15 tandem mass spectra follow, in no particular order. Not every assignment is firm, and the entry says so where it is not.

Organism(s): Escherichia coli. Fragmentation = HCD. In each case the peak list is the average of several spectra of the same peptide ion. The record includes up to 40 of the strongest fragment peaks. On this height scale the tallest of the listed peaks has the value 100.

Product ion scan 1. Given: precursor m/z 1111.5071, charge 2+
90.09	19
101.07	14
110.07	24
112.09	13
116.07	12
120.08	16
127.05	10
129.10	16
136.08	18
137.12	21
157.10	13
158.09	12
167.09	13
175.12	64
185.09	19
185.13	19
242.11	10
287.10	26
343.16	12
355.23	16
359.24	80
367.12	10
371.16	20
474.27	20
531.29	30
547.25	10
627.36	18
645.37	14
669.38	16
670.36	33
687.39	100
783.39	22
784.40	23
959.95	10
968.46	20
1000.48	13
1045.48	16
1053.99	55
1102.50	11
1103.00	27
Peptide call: N(+0.98)GNPSGEGFTSGVTNN(+0.98)GRDALR
Estimated confidence: fairly confident, 90%
Marked peaks: immonium R-NH3 (112.09); immonium F (120.08); int(GV-CO) (129.10); int(GV) (157.10); y1-NH3 (158.09); y1 (175.12); int(PS) (185.09); int(AL) (185.13); int(PSG) (242.11); b3 (287.10); y3 (359.24); b4-NH3 (367.12); int(PSGE) (371.16); y4 (474.27); y6-H2O (669.38); y6-NH3 (670.36); y6 (687.39); y15^2+ (783.39); y7-H2O (784.40); y19-NH3^2+ (959.95); y19^2+ (968.46); y9-NH3 (1000.48); y21-NH3^2+ (1045.48); y21^2+ (1053.99); p-H2O^2+ (1102.50); p-NH3^2+ (1103.00)

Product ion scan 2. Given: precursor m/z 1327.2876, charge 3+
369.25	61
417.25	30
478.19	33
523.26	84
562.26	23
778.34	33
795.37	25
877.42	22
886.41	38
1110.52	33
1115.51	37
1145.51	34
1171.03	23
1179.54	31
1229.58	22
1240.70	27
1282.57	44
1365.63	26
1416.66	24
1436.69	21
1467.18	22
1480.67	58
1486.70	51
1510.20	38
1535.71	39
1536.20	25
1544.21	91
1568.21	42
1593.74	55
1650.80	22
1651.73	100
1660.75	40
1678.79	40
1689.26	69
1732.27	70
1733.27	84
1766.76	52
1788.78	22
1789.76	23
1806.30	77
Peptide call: NTDFFGLVDGLNFAVQYQGKNGNPSGEGFTSGVTNN(+0.98)GR
Estimated confidence: tentative, 50%
Lower-ranked matches: NTDFFGLVDGLNFAVQYQGKNGNPSGEGFTSGVTN(+0.98)NGR (doubtful, 10%); none of these (tentative, 40%)
Positional isomers that this scan does not fully resolve.
Marked peaks, assuming the first: int(FGLV) (417.25); b4 (478.19); y5 (562.26); b7-NH3 (778.34); b7 (795.37); b8-NH3 (877.42); y11 (1110.52); y15 (1480.67); y17 (1651.73)

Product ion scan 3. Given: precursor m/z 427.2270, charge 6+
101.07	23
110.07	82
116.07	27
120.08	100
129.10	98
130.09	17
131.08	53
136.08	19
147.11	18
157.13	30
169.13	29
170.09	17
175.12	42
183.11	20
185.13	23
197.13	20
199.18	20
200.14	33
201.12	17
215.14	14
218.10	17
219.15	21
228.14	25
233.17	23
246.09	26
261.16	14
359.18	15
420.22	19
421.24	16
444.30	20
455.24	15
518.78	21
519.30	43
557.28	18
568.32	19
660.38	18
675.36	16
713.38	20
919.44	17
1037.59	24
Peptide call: NMINVALNN(+0.98)GTLQHPVKGVHTGSR
Estimated confidence: leaning, 65%
Lower-ranked matches: NMINVALN(+0.98)NGTLQHPVKGVHTGSR (doubtful, 15%); NMIN(+0.98)VALNNGTLQHPVKGVHTGSR (doubtful, 10%)
Positional isomers that this scan does not fully resolve.
Marked peaks, assuming the first: immonium Q (101.07); immonium H (110.07); y1 (175.12); a2 (218.10); b2 (246.09); b3 (359.18); y4 (420.22); y8^2+ (421.24); y10^2+ (519.30); y5 (557.28); y7 (713.38); y10 (1037.59)

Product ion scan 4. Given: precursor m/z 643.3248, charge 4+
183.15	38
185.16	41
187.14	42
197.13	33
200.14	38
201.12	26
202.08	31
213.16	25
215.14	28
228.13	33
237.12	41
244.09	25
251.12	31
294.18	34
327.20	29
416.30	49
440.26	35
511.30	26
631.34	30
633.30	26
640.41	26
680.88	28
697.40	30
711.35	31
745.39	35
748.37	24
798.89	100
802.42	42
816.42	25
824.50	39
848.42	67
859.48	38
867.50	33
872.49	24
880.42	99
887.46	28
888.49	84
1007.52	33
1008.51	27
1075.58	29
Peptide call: NSTAMLTTFNEVNMKPIM(+15.99)DLRK
Estimated confidence: leaning, 75%
Lower-ranked matches: NSTAMLTTFNEVNM(+15.99)KPIMDLRK (doubtful, 15%)
Positional isomers that this scan does not fully resolve.
Marked peaks, assuming the first: y3-NH3^2+ (200.14); b2 (202.08); y3 (416.30); y10^2+ (631.34); y11^2+ (680.88); y13^2+ (802.42); y7-CH4SO (824.50); y7 (888.49)

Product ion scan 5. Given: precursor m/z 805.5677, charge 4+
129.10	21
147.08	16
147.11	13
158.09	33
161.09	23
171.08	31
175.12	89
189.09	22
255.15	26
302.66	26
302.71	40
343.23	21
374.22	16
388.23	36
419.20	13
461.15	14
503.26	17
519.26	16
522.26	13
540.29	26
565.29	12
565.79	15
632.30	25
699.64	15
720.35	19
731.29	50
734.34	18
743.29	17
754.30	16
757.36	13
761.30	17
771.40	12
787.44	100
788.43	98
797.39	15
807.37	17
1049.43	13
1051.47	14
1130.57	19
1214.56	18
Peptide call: NASNDGSEGM(+15.99)LGAGTGM(+15.99)DAN(+0.98)GGNGNMSSEEQAR
Estimated confidence: doubtful, 20%
Lower-ranked matches: NASNDGSEGM(+15.99)LGAGTGM(+15.99)DANGGN(+0.98)GNMSSEEQAR (doubtful, 15%); NASN(+0.98)DGSEGM(+15.99)LGAGTGMDANGGNGNM(+15.99)SSEEQAR (doubtful, 5%); none of these (tentative, 60%)
Positional isomers that this scan does not fully resolve.
Marked peaks, assuming the first: a2 (158.09); y1 (175.12); y3 (374.22); y4 (503.26); y5 (632.30)

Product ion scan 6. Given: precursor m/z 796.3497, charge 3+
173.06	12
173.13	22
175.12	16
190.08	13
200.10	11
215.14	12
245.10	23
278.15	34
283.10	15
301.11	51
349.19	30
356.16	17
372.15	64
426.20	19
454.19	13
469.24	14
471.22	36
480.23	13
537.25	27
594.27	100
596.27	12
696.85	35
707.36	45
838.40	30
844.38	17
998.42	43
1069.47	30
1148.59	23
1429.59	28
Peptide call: N(+0.98)GQAVGTN(+0.98)TIGSSEAC(+57.02)MLGGMAMK
Estimated confidence: confident, 99%
Marked peaks: b2 (173.06); int(QA) (200.10); int(TI) (215.14); y2 (278.15); b3-H2O (283.10); b3 (301.11); y3 (349.19); b4 (372.15); b5-NH3 (454.19); b5 (471.22); y4 (480.23); y5 (537.25); y6 (594.27); y7 (707.36); y8 (838.40); y9 (998.42); y10 (1069.47); y14 (1429.59)

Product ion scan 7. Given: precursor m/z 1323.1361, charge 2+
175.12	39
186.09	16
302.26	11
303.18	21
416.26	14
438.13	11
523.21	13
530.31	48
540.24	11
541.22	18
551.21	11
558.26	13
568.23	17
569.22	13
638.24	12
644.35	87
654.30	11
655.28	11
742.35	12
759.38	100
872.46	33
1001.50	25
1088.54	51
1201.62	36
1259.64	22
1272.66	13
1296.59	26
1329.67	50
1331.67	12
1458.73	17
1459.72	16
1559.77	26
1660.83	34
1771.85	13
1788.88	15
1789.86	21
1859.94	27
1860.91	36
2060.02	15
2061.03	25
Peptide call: NAN(+0.98)DGISLAQTTEGALSEIN(+0.98)NNLQR
Estimated confidence: leaning, 65%
Lower-ranked matches: NAN(+0.98)DGISLAQTTEGALSEINN(+0.98)NLQR (doubtful, 20%); N(+0.98)ANDGISLAQTTEGALSEIN(+0.98)NNLQR (doubtful, 5%)
Positional isomers that this scan does not fully resolve.
Marked peaks, assuming the first: y1 (175.12); b2 (186.09); y2 (303.18); y3 (416.26); y4 (530.31); b6-H2O (568.23); b6-NH3 (569.22); y5 (644.35); b7-H2O (655.28); y6-NH3 (742.35); y6 (759.38); y7 (872.46); y8 (1001.50); y9 (1088.54); y10 (1201.62); y11 (1272.66); y12 (1329.67); y13 (1458.73); y13 iso1 (1459.72); y14 (1559.77); y15 (1660.83); y16-NH3 (1771.85); y16 (1788.88); y16 iso1 (1789.86); y19 (2060.02); y19 iso1 (2061.03)

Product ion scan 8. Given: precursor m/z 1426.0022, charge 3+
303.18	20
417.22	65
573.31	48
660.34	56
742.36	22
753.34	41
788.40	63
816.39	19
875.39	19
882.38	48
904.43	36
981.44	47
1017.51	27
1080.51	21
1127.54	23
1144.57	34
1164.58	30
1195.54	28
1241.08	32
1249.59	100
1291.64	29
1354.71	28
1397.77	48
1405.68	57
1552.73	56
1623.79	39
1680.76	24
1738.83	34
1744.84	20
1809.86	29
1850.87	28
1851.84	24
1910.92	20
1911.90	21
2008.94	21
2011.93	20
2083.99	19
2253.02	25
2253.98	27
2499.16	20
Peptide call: NASLGEMITNLSGM(+15.99)GVSVPN(+0.98)GFATTADAFNQFLDQSGVNQR
Estimated confidence: fairly confident, 85%
Lower-ranked matches: none of these (doubtful, 15%)
Marked peaks: y2 (303.18); y3 (417.22); y5 (573.31); y6 (660.34); y7 (788.40); b8 (816.39); b11-NH3 (1127.54); b11 (1144.57); y23-H2O^2+ (1241.08); y11 (1291.64); y12 (1405.68); y14 (1623.79); y15 (1738.83); y16 (1809.86); y17 (1910.92); y17 iso1 (1911.90); y23 (2499.16)

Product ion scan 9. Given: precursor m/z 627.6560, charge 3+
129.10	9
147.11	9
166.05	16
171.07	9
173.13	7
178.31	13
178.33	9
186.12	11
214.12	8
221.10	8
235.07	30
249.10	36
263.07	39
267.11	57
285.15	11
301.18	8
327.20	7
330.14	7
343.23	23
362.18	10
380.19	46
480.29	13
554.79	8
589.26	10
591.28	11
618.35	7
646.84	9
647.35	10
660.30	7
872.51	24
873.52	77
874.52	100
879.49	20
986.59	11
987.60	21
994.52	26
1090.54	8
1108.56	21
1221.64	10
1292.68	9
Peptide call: N(+0.98)M(+15.99)INVALNN(+0.98)GTLQHPVK
Estimated confidence: fairly confident, 95%
Marked peaks: y1-H2O (129.10); y1 (147.11); a2 (235.07); b2 (263.07); int(NVA) (285.15); int(INV) (327.20); y3 (343.23); y4 (480.29); y10^2+ (554.79); b5 (589.26); y12^2+ (646.84); y12^2+ iso1 (647.35); b6 (660.30); y8 (879.49); y9 (994.52); y10-H2O (1090.54); y10 (1108.56); y11 (1221.64); y12 (1292.68)

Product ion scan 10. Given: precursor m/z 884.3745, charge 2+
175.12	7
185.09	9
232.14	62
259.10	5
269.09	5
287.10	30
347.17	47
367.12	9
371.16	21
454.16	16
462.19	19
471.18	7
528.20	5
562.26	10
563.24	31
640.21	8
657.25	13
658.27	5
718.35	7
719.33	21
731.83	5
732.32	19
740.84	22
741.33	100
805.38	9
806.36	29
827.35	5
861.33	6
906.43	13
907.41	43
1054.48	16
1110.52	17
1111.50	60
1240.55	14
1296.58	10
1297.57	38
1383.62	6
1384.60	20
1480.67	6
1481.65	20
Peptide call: N(+0.98)GNPSGEGFTSGVTN(+0.98)N(+0.98)GR
Estimated confidence: tentative, 55%
Lower-ranked matches: NGN(+0.98)PSGEGFTSGVTN(+0.98)N(+0.98)GR (tentative, 40%)
Positional isomers that this scan does not fully resolve.
Marked peaks, assuming the first: y1 (175.12); int(PS) (185.09); y2 (232.14); a3 (259.10); b3-H2O (269.09); b3 (287.10); y3 (347.17); b4-NH3 (367.12); int(PSGE) (371.16); b5-NH3 (454.16); y4 (462.19); b5 (471.18); b6 (528.20); y5 (563.24); b7 (657.25); y7 (719.33); y15-H2O^2+ (732.32); y15^2+ (741.33); y8 (806.36); b9 (861.33); y9 (907.41); y10 (1054.48); y11 (1111.50); y12 (1240.55); y13 (1297.57); y14 (1384.60); y15 (1481.65)

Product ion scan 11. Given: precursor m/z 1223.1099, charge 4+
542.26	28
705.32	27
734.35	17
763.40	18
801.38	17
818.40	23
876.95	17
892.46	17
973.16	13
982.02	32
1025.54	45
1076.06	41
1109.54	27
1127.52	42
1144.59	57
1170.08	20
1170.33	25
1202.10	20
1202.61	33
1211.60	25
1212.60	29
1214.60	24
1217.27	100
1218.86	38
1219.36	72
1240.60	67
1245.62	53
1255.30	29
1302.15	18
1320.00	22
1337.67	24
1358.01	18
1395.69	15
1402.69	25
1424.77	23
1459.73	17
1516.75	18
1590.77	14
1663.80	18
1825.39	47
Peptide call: NVAQEYLN(+0.98)GHIPGAVFFDIEALSDHTSPLPHMLPRPETFAVAMR
Estimated confidence: fairly confident, 90%
Marked peaks: b5 (542.26); b6 (705.32); y20^3+ (763.40); b7-NH3 (801.38); b7 (818.40); y15^2+ (876.95); y17^2+ (982.02); y18^2+ (1025.54); y19^2+ (1076.06); b10 (1127.52); y20^2+ (1144.59); y21^2+ (1202.10); y21^2+ iso1 (1202.61); a11 (1212.60); y33^3+ (1217.27); p-NH3^4+ (1218.86); b11 (1240.60); y22^2+ (1245.62); y23^2+ (1302.15); b12 (1337.67); y37^3+ (1358.01); y38^3+ (1395.69); y33^2+ (1825.39)

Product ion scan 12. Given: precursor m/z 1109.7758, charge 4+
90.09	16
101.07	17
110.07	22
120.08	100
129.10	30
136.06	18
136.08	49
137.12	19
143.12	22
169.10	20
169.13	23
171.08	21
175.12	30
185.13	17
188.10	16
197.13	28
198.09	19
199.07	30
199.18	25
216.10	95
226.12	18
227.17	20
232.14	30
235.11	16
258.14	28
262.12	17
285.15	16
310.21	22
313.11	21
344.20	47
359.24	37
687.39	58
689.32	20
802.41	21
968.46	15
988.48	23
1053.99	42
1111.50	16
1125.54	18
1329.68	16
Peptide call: NTDFFGLVDGLNFAVQYQGKN(+0.98)GNPSGEGFTSGVTNN(+0.98)GRDALR
Estimated confidence: tentative, 55%
Lower-ranked matches: none of these (tentative, 45%)
Marked peaks: immonium Q (101.07); immonium F (120.08); immonium Y (136.08); y1 (175.12); int(AL) (185.13); a2 (188.10); b2-H2O (198.09); b2-NH3 (199.07); b2 (216.10); int(GVT) (258.14); int(NF) (262.12); int(GLN) (285.15); b3-H2O (313.11); y6^2+ (344.20); y3 (359.24); y6 (687.39); y7 (802.41); y19^2+ (968.46); y21^2+ (1053.99); y22^2+ (1111.50)

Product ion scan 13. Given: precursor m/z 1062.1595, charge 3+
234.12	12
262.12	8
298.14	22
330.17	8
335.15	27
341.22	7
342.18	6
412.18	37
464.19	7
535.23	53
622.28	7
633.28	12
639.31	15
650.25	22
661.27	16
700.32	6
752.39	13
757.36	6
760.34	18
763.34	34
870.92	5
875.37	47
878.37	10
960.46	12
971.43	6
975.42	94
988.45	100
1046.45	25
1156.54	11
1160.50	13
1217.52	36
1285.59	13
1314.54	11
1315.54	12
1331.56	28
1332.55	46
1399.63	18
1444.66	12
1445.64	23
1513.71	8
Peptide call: NFFDHVDIPAENINLLN(+0.98)GNAPDIDAEC(+57.02)R
Estimated confidence: fairly confident, 90%
Lower-ranked matches: NFFDHVDIPAENIN(+0.98)LLNGNAPDIDAEC(+57.02)R (doubtful, 10%)
Positional isomers that this scan does not fully resolve.
Marked peaks, assuming the first: a2 (234.12); b2 (262.12); int(PAE) (298.14); y2 (335.15); int(INL) (341.22); int(NIN) (342.18); int(PAEN) (412.18); y3 (464.19); y4 (535.23); a5 (633.28); int(PAENIN) (639.31); y5 (650.25); b5 (661.27); b12^2+ (700.32); b6 (760.34); y6 (763.34); b7 (875.37); y7 (878.37); a8 (960.46); b8-NH3 (971.43); y8 (975.42); b8 (988.45); y9 (1046.45); b10 (1156.54); y10 (1160.50); y11 (1217.52); b11 (1285.59); y12-H2O (1314.54); y12-H2O iso1 (1315.54); y12 (1332.55); b12 (1399.63); y13 (1445.64)

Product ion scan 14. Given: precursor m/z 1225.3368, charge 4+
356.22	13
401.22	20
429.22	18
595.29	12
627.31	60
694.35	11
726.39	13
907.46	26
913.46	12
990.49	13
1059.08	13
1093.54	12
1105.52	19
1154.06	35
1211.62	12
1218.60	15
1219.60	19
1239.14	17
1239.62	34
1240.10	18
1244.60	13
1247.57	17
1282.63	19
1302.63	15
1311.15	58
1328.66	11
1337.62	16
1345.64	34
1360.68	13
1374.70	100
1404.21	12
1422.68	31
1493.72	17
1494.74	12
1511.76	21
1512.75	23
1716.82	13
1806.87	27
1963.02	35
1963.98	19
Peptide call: MSPLPTVENQFTPTTAWSTSVGSGIGN(+0.98)FYSN(+0.98)LHPALADNVVYAADR
Estimated confidence: tentative, 60%
Lower-ranked matches: MSPLPTVEN(+0.98)QFTPTTAWSTSVGSGIGN(+0.98)FYSNLHPALADNVVYAADR (doubtful, 25%); none of these (doubtful, 15%)
Positional isomers that this scan does not fully resolve.
Marked peaks, assuming the first: a4 (401.22); b4 (429.22); y5 (595.29); y6 (694.35); b7 (726.39); y8 (907.46); y10 (1093.54); y23^2+ (1240.10); b11 (1244.60); b12 (1345.64); y13 (1374.70); y14-NH3 (1494.74); y14 (1511.76); y14 iso1 (1512.75)

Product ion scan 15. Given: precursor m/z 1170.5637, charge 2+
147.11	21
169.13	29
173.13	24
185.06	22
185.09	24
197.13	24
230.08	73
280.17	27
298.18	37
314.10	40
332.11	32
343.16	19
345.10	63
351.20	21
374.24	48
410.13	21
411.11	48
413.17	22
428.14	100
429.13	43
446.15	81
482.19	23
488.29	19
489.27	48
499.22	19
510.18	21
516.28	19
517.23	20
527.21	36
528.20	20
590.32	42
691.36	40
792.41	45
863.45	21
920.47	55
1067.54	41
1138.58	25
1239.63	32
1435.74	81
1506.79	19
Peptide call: NN(+0.98)DTVTTSAPVTAFGATTTN(+0.98)NIK
Estimated confidence: leaning, 70%
Lower-ranked matches: N(+0.98)NDTVTTSAPVTAFGATTTN(+0.98)NIK (doubtful, 25%)
Positional isomers that this scan does not fully resolve.
Marked peaks, assuming the first: y1 (147.11); int(PV-CO) (169.13); int(PV) (197.13); b2 (230.08); int(PVT-H2O) (280.17); int(PVT) (298.18); int(N(+0.98)DT-H2O) (314.10); int(N(+0.98)DT) (332.11); int(N(+0.98)NI) (343.16); b3 (345.10); y3 (374.24); b4-H2O (428.14); b4-NH3 (429.13); b4 (446.15); y4 (489.27); int(PVTAF) (516.28); b5-H2O (527.21); y5 (590.32); y6 (691.36); y7 (792.41); y8 (863.45); y9 (920.47); y10 (1067.54); y11 (1138.58); y12 (1239.63); y14 (1435.74); y15 (1506.79)